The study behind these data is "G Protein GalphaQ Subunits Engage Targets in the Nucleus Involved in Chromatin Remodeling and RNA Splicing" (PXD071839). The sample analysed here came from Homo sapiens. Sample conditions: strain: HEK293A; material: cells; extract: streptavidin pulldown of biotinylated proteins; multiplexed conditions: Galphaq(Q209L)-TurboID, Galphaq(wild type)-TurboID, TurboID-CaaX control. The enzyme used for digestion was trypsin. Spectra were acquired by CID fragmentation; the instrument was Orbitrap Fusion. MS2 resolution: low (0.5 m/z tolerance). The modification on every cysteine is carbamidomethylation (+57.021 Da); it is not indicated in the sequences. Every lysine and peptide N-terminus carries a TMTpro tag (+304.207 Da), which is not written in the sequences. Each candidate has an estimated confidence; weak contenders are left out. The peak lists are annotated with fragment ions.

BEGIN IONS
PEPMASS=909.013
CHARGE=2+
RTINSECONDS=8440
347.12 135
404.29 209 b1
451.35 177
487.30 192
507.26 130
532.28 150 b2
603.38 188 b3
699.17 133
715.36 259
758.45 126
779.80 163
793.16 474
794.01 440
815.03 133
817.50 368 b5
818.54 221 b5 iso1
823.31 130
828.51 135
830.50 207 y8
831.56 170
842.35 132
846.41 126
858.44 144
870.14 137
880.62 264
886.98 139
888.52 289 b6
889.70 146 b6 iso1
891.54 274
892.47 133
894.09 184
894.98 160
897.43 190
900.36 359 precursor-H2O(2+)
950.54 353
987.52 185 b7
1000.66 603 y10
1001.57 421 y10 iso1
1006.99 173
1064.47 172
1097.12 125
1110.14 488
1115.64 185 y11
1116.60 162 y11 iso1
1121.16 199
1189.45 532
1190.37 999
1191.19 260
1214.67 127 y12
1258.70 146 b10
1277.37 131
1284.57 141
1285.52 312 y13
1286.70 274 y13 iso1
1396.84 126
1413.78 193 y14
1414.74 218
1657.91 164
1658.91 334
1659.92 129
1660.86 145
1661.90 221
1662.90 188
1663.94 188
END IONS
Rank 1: VQAVDAVAAELAAER (very high)
Chemical formula: C72[13C]7H134N20[15N]2O26
Theoretical neutral mass: 1816.0015 Da
Bond coverage: 8 of 14
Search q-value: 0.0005
From protein: Spectrin beta chain, non-erythrocytic 2 (SPTBN2, O15020)
Location: 481-495
Protein's organism: Homo sapiens
Stretches of unproven order: A8-E10, L11-R15